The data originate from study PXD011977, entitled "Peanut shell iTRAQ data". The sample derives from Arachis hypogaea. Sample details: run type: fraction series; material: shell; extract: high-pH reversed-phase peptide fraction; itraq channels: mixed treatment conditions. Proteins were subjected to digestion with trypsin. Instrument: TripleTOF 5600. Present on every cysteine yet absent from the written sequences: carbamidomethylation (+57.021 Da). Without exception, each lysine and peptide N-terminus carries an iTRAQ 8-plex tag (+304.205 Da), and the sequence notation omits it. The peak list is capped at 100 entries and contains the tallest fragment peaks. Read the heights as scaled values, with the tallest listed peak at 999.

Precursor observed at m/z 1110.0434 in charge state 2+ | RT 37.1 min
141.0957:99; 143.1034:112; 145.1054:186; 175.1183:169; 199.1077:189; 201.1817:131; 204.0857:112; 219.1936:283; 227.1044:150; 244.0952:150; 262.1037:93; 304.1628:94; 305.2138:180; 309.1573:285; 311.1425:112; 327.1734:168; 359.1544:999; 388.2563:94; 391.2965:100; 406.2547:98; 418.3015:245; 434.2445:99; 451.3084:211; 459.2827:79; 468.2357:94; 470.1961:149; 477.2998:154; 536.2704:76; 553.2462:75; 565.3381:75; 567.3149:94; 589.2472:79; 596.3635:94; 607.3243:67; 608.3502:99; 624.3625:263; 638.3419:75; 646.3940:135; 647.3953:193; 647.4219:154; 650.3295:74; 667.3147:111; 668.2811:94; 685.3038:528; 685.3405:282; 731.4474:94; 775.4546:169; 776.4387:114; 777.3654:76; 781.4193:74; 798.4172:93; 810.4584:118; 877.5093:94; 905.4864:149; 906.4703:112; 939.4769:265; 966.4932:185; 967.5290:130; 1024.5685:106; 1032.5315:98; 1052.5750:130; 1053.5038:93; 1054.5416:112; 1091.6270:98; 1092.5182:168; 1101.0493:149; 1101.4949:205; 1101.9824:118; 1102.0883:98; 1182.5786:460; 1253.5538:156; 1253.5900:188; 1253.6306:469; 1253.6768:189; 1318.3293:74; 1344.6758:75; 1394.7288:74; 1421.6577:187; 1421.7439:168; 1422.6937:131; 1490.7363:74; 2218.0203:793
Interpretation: TAFWENEAPALPTQPEN - 99%
Elemental formula: C93[13C]7H147N24[15N]O32 | Error: -5.7 ppm | From protein: HMA domain-containing protein (Ahy_A02g008414, A0A445EEB0) | Protein positions: 65-81 | Termini: one end was not made by the enzyme | Order not shown by the fragments: P9-A10, P12-Q14, E16-N17
Peak labels: 359.1544 y(3), 685.3038 y(6), 1253.6306 b(8), 1182.5786 b(7), 939.4769 b(5), 624.3625 b(3), 1101.4949 prec-NH3 2+, 1421.6577 b(10), 966.4932 y(9), 305.2138 intact tag, 477.2998 b(2), 244.0952 y(2)-H2O, 470.1961 y(4)-NH3, 1101.0493 prec-H2O 2+, 1101.9824 prec-NH3 2+ isotope, 810.4584 b(4), 667.3147 y(6)-H2O, 406.2547 b(1), 596.3635 a(3), 668.2811 y(6)-NH3, 798.4172 y(7), 262.1037 y(2), 1053.5038 b(6), 459.2827 b(2)-H2O